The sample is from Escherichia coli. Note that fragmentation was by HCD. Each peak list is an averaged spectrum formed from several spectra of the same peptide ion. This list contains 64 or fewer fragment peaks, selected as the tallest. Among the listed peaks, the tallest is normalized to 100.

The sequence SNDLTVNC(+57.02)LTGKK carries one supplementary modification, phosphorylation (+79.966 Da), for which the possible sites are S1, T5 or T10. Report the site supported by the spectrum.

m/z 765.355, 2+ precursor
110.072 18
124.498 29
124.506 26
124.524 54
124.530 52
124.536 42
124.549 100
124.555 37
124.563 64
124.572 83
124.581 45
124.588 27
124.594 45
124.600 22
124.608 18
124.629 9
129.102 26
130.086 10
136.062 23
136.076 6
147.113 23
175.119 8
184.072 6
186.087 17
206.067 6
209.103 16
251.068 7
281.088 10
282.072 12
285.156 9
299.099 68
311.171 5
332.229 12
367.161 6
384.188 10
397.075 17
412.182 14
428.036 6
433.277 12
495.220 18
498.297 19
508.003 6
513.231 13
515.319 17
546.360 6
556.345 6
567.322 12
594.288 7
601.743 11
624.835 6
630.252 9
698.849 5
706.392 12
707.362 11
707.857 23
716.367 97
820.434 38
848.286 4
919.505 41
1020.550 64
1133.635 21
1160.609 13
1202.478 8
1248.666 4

Position of the modification: S1. Written out: S(+79.97)NDLTVNC(+57.02)LTGKK. Agreement with b3 at 397.075, y9 at 1020.550 and y10 at 1133.635 is found for S1 but not for T5. S1 accounts for y7 at 820.434, y8 at 919.505 and y9 at 1020.550, which T10 cannot do.

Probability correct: 99%
Interpreted peaks: 147.113 is y1, 332.229 is y3, 433.277 is y4, 546.360 is y5, 706.392 is y6, 820.434 is y7, 919.505 is y8, 1020.550 is y9, 1133.635 is y10, 567.322 is y10++, 1248.666 is y11, 624.835 is y11++, 397.075 is b3, 129.102 is y1-H2O, 130.086 is y1-NH3, 184.072 is b2-H3PO4, 299.099 is b3-H3PO4, 412.182 is b4-H3PO4, 513.231 is b5-H3PO4, 716.367 is prec-H3PO4++